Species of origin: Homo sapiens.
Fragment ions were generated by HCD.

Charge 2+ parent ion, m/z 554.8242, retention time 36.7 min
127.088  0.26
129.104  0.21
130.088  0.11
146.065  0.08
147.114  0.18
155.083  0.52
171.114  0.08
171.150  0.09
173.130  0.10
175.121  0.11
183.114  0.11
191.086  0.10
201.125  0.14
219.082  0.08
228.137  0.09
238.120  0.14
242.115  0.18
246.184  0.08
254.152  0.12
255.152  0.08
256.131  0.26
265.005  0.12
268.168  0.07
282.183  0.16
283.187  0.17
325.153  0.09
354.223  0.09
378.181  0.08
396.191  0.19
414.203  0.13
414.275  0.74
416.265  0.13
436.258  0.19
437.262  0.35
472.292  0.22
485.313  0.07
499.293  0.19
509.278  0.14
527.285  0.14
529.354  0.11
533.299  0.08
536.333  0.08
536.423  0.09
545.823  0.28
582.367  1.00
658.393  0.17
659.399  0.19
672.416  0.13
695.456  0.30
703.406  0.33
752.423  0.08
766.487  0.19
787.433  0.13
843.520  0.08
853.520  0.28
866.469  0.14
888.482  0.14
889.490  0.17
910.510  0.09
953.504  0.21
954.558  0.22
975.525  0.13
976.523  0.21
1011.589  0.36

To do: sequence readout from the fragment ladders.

With a charge of 2+, the precursor at m/z 554.8242 amounts to 1107.634 Da as a neutral molecule.

Beginning at water plus a proton (19.018), read the y ions from the C-terminus:
y1 147.114: +128.096 = K
y 414.275: +267.161 = an unresolved gap
y 485.313: +71.038 = A
y 582.367: +97.054 = P
y 695.456: +113.089 = L/I
y 766.487: +71.031 = A
y 853.520: +87.033 = S
y 954.558: +101.038 = T
y 1011.589: +57.031 = G
Going from the last y ion to the whole peptide (MH+): 97.05 = P

The b-ion series, read from the N-terminus, with a start of 1.007 (one proton):
b2 155.083: +154.076 = a gap that fits G + P (order open)
b3 256.131: +101.048 = T
b5 414.203: +158.072 = a gap that fits A + S, or G + T (order open)
b6 527.285: +113.082 = L/I

From these steps alone: PGTSALPA{267.161}K. I and L are not distinguished.

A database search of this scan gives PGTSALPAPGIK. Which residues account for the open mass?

267.161 Da is PGI, whose residues add up to 267.158.
The peptide's calculated mass is 1107.629 Da.

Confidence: confident
Annotated peaks: [(127.088, "a2"), (129.104, "y1-H2O"), (130.088, "y1-NH3"), (147.114, "y1"), (155.083, "b2"), (171.114, "int GI"), (228.137, "a3"), (238.120, "b3-H2O"), (256.131, "b3"), (268.168, "int PGI"), (282.183, "int ALP"), (325.153, "b4-H2O"), (396.191, "b5-H2O"), (414.203, "b5"), (414.275, "y4"), (436.258, "int PAPGI"), (485.313, "y5"), (499.293, "a6"), (509.278, "b6-H2O"), (527.285, "b6"), (545.823, "precursor-H2O^2"), (582.367, "y6"), (695.456, "y7"), (766.487, "y8"), (853.520, "y9"), (954.558, "y10"), (1011.589, "y11")]